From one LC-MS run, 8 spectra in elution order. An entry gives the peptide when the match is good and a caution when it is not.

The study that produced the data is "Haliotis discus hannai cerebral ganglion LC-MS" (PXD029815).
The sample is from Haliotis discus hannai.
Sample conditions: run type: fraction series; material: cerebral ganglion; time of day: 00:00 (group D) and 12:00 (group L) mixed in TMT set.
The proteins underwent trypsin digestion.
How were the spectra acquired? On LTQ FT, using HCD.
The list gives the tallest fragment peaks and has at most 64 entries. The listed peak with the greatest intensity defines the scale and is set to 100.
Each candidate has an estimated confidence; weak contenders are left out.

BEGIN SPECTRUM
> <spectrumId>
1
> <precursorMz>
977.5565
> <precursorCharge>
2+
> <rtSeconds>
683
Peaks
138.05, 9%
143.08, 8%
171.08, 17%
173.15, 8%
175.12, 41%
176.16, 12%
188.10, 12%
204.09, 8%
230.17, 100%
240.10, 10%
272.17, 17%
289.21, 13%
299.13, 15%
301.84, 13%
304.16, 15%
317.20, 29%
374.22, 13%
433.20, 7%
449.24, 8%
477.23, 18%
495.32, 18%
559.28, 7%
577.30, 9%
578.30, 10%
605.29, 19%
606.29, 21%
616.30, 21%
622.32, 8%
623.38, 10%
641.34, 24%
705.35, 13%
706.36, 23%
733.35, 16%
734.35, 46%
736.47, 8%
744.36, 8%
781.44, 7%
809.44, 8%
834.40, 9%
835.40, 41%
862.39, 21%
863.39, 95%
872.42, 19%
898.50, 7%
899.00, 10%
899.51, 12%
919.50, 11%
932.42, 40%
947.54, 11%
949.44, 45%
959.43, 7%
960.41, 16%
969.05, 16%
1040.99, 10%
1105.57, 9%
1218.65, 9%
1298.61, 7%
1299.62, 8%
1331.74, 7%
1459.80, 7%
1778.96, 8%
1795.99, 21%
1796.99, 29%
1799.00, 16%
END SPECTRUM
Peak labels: y1 at 175.12, intact tag at 230.17, y2 at 304.16, y3 at 433.20, b2 at 495.32, b3 at 623.38, b4 at 736.47, y5 at 919.50, precursor-NH3(2+) at 969.05, y7 at 1105.57, y8 at 1218.65, y9 at 1331.74, y10 at 1459.80
Candidates:
1. [TMT6plex]-KHQLLGEK[TMT6plex]EEER (confidence 55%)
2. K[TMT6plex]HQLLGEK[TMT6plex]EEER (confidence 35%)
The site of the modification is ambiguous.

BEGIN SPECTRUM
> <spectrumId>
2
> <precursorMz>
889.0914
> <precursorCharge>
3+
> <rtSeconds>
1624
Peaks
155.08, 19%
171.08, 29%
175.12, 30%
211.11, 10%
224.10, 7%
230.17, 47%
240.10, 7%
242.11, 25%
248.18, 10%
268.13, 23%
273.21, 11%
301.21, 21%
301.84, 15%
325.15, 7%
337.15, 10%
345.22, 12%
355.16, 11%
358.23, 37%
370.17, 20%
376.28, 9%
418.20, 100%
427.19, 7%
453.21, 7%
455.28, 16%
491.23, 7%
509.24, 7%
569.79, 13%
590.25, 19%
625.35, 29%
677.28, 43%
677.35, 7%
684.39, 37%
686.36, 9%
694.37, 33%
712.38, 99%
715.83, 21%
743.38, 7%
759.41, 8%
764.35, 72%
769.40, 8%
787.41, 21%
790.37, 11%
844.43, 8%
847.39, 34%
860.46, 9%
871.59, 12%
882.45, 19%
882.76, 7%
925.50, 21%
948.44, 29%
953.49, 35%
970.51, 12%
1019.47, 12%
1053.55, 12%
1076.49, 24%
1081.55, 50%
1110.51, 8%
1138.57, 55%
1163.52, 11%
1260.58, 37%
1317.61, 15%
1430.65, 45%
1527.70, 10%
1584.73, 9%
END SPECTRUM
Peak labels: internal GP at 155.08, internal P[Oxidation]G at 171.08, y1 at 175.12, internal PP[Oxidation] at 211.11, intact tag at 230.17, internal P[Oxidation]GA at 242.11, internal GPP[Oxidation] at 268.13, a1 at 273.21, b1 at 301.21, internal GPP[Oxidation]G at 325.15, internal PP[Oxidation]GS at 355.16, b2 at 358.23, internal P[Oxidation]GAQ at 370.17, y4 at 418.20, internal P[Oxidation]GAQG at 427.19, b3 at 455.28, internal PP[Oxidation]GPSG at 509.24, y6 at 590.25, b5 at 625.35, y7 at 677.28, a6 at 684.39, b6-H2O at 694.37, b6 at 712.38, y16(2+) at 715.83, y17(2+) at 764.35, y8 at 790.37, y9 at 847.39, b8 at 882.45, a9 at 925.50, y10 at 948.44, b9 at 953.49, y11 at 1019.47, a10 at 1053.55, y12 at 1076.49, b10 at 1081.55, b11 at 1138.57, y13 at 1163.52, y14 at 1260.58, y15 at 1317.61, y16 at 1430.65, y17 at 1527.70, y18 at 1584.73
Candidates:
1. [TMT6plex]-AGPP[Oxidation]GSP[Oxidation]GAQGPP[Oxidation]GPSGATGLSGDGGER (confidence 75%)
2. something unlisted (confidence 25%)

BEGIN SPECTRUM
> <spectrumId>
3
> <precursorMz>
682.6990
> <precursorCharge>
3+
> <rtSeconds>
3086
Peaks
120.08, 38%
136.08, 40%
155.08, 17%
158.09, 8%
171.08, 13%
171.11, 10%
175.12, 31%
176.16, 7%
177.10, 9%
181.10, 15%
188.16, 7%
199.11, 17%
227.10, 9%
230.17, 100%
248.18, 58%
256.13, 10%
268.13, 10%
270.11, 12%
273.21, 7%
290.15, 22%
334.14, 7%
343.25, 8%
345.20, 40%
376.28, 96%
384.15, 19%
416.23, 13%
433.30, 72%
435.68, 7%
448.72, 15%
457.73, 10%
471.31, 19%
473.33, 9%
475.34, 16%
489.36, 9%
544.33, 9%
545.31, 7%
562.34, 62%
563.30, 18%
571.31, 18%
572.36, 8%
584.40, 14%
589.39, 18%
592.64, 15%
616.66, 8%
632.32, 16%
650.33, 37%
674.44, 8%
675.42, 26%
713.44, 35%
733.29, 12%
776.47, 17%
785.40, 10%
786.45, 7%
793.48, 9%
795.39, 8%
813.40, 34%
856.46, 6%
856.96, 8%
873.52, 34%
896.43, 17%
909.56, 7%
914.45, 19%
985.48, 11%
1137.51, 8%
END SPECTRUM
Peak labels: y1-NH3 at 158.09, y1 at 175.12, intact tag at 230.17, y2 at 290.15, b1 at 343.25, y7(2+) at 435.68, b2 at 471.31, b3 at 584.40, b4 at 713.44, y6 at 733.29, b6 at 909.56, y10 at 1137.51
Candidates:
1. [TMT6plex]-LQLEPVPGIHAC[Carbamidomethyl]PDDR (confidence 75%)
2. something unlisted (confidence 25%)

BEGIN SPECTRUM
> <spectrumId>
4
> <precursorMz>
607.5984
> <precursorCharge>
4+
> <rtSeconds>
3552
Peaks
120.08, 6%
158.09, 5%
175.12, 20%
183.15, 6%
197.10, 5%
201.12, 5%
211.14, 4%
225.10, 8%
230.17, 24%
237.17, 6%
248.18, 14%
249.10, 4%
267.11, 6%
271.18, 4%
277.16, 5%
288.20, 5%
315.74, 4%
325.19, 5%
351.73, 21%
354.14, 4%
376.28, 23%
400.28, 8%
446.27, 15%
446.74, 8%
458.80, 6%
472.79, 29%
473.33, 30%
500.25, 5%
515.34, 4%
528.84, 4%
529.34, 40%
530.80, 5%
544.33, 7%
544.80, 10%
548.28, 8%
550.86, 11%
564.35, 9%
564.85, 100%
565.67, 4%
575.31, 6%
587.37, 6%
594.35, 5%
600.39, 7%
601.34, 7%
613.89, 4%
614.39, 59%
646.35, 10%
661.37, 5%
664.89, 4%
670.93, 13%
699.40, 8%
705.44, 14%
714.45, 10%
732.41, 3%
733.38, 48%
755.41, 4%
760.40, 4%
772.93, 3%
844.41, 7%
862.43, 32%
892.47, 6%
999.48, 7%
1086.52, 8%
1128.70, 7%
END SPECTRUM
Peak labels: y1-NH3 at 158.09, y1 at 175.12, internal SH-CO at 197.10, internal IS at 201.12, internal SH at 225.10, intact tag at 230.17, internal HE-H2O at 249.10, internal HE at 267.11, y2-NH3 at 271.18, y2 at 288.20, b2(2+) at 351.73, internal SHE at 354.14, y4 at 446.27, b4(2+) at 472.79, y9(2+) at 500.25, b5(2+) at 529.34, b6(2+) at 564.85, y5 at 575.31, b12(3+) at 594.35, b7(2+) at 614.39, y6 at 646.35, b8(2+) at 670.93, b9-H2O(2+) at 705.44, b9(2+) at 714.45, y7 at 733.38, y8-H2O at 844.41, y8 at 862.43, y9 at 999.48, y10 at 1086.52, b6 at 1128.70
Candidates:
1. [TMT6plex]-K[TMT6plex]DLELAVISHESAEASLR via the M+1 peak (confidence 99%)
Modified residues: a TMT 6/10/11-plex tag on the N-terminus and a TMT 6/10/11-plex tag on K1; Chemical formula: C100[13C]8H182N26[15N]2O34; Calculated monoisotopic mass: 2425.3582 Da; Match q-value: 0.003

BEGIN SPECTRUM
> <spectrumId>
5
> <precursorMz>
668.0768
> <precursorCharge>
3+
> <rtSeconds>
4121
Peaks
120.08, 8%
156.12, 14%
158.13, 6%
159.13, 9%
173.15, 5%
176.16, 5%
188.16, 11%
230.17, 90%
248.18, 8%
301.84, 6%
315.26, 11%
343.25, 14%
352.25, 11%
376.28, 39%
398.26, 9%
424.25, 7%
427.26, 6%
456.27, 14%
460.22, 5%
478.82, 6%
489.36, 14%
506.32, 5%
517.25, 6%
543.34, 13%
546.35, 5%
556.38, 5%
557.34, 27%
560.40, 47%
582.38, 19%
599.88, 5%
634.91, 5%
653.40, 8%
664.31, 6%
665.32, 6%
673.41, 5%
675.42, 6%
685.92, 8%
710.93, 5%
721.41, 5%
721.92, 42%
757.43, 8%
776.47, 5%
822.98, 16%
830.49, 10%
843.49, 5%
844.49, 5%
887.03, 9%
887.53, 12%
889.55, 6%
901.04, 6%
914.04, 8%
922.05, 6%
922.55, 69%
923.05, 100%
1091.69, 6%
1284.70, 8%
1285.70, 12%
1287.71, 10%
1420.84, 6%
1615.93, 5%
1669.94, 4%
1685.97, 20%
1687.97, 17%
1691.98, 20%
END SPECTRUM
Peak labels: intact tag at 230.17, a1 at 315.26, b1 at 343.25, y1 at 376.28, y2 at 489.36, b2 at 506.32, b5(2+) at 557.34, y3 at 560.40, y4 at 675.42, b8(2+) at 721.92, b9(2+) at 757.43, y5 at 776.47, y10(2+) at 830.49, y6 at 889.55
Candidates:
1. [TMT6plex]-LYK[TMT6plex]VEITDALK[TMT6plex] and a sodium ion in place of a proton (+21.982 Da), position not fixed by the fragments (confidence 90%)

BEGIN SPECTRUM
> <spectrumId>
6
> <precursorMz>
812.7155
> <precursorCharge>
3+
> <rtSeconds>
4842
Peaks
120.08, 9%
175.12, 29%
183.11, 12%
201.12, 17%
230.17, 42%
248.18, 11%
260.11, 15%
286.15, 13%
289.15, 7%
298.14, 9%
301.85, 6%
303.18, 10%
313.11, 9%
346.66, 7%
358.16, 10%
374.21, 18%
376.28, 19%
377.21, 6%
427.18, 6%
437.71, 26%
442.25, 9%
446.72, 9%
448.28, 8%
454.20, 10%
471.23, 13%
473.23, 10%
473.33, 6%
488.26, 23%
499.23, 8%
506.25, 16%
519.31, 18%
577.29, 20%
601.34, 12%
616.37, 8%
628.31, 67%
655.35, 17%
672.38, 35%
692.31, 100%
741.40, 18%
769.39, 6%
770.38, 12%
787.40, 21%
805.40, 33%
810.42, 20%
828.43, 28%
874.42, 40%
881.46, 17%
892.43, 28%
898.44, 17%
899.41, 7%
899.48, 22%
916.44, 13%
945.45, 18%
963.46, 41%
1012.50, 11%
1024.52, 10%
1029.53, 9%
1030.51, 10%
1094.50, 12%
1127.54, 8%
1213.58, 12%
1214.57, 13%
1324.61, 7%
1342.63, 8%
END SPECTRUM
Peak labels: no ion series assigned
Candidates: no peptide assigned

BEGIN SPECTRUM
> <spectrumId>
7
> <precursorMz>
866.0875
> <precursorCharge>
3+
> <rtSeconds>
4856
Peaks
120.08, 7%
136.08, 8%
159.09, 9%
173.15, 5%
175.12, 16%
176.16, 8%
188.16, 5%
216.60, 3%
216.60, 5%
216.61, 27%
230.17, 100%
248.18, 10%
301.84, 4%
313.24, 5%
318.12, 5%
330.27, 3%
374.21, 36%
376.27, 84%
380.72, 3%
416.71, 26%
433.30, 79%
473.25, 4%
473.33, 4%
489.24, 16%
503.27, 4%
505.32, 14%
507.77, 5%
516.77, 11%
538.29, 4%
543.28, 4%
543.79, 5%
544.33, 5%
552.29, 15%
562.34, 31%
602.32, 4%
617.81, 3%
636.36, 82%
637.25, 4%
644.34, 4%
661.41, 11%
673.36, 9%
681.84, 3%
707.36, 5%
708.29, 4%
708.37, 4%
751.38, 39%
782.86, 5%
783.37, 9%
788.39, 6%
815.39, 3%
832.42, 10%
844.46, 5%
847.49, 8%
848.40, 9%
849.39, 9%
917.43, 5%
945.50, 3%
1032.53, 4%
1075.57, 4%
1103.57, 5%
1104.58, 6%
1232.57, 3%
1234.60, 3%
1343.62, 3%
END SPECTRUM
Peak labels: y1 at 175.12, intact tag at 230.17, y3 at 374.21, b5(2+) at 416.71, b6(2+) at 473.25, y4 at 489.24, b7-H2O(2+) at 507.77, b7(2+) at 516.77, b8-H2O(2+) at 543.28, b8-H2O(2+) iso1 at 543.79, b8(2+) at 552.29, y5 at 602.32, b9(2+) at 617.81, y6 at 673.36, b10(2+) at 681.84, b12(2+) at 782.86, b12(2+) iso1 at 783.37, y7 at 788.39, b5-NH3 at 815.39, b5 at 832.42, y8 at 917.43, b6 at 945.50, b7 at 1032.53, a8 at 1075.57, b8 at 1103.57, b8 iso1 at 1104.58, y11 at 1232.57, b9 at 1234.60, y12-NH3 at 1343.62
Candidates:
1. [TMT6plex]-RMEADISAMQSDLEDAIN[Deamidated]AQR via the M+2 peak (confidence 65%)
2. something unlisted (confidence 35%)

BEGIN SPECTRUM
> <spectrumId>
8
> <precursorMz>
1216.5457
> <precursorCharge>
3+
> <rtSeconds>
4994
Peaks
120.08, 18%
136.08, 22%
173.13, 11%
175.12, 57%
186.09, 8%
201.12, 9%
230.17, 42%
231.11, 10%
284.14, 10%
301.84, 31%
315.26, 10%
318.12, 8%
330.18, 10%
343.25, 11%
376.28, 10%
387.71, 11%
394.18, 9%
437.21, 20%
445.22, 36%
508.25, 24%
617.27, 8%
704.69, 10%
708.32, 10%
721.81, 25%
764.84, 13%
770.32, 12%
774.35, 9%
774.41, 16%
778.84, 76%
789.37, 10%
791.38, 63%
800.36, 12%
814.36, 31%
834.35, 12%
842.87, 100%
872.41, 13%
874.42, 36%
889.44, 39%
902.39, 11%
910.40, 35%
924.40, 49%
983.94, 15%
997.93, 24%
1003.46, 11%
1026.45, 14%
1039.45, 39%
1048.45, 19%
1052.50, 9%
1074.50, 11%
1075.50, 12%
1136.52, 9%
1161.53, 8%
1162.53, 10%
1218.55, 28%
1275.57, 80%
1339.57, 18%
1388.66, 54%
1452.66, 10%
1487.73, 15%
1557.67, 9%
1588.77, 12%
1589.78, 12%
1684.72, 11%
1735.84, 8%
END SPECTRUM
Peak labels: imm. F at 120.08, imm. Y at 136.08, internal TV-CO at 173.13, y1 at 175.12, internal NA at 186.09, internal TV at 201.12, intact tag at 230.17, internal PW at 284.14, a1 at 315.26, b1 at 343.25, b4(2+) at 387.71, y3 at 437.21, b5(2+) at 445.22, y4 at 508.25, internal PWAFD at 617.27, b9(2+) at 721.81, b10-NH3(2+) at 770.32, y6-NH3 at 774.35, b4 at 774.41, b10(2+) at 778.84, y6 at 791.38, b11(2+) at 814.36, b12-NH3(2+) at 834.35, b12(2+) at 842.87, b5-NH3 at 872.41, y7-CH4SO at 874.42, b5 at 889.44, b13(2+) at 924.40, b14(2+) at 997.93, y8-CH4SO at 1003.46, b15-H2O(2+) at 1039.45, b15(2+) at 1048.45, b6 at 1052.50, y9-CH4SO at 1074.50, y9-CH4SO iso1 at 1075.50, b7-NH3 at 1136.52, y10-CH4SO at 1161.53, y10-CH4SO iso1 at 1162.53, y11-CH4SO at 1218.55, y12-CH4SO at 1275.57, y12 at 1339.57, y13-CH4SO at 1388.66, y13 at 1452.66, y14-CH4SO at 1487.73, y15-CH4SO at 1588.77, y15-CH4SO iso1 at 1589.78, b12 at 1684.72, y16-CH4SO at 1735.84
Candidates:
1. [TMT6plex]-IC[Carbamidomethyl]RDDYTC[Carbamidomethyl]ENAGYFTVLGGSAEM[Oxidation]PWAFDR via the M+1 peak (confidence 99%)
Modified residues: a TMT 6/10/11-plex tag on the N-terminus, carbamidomethylation on C2, carbamidomethylation on C8 and oxidation on M23; Chemical formula: C156[13C]4H233N40[15N]O51S3; Calculated monoisotopic mass: 3645.6166 Da; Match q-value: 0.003